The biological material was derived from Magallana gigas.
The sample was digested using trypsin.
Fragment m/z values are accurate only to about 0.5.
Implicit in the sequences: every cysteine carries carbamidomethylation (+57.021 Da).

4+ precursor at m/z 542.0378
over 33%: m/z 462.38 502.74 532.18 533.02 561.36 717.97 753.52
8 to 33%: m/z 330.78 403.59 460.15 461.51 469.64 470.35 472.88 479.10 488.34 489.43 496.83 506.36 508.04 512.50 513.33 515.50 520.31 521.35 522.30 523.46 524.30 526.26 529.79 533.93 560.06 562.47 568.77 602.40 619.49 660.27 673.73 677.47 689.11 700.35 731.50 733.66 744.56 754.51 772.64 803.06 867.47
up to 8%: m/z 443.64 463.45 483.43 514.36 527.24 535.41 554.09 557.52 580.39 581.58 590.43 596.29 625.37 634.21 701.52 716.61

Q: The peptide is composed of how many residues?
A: It has 19 residues.

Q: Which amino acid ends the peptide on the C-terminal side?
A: Lysine, i.e. K.

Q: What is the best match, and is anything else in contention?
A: ERSDPDWKPPPEAVVTLTK [99%]

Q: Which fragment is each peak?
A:
462.38,y4
561.36,y5
660.27,y6
731.50,y7
733.66,y13²⁺
488.34,b4
700.35,b6
508.04,b8²⁺
717.97,b12²⁺
753.52,b13²⁺
502.74,b13³⁺
803.06,b14²⁺
463.45,y4 M+1
562.47,y5 M+1

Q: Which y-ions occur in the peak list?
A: y4, y5, y6, y7 and y13.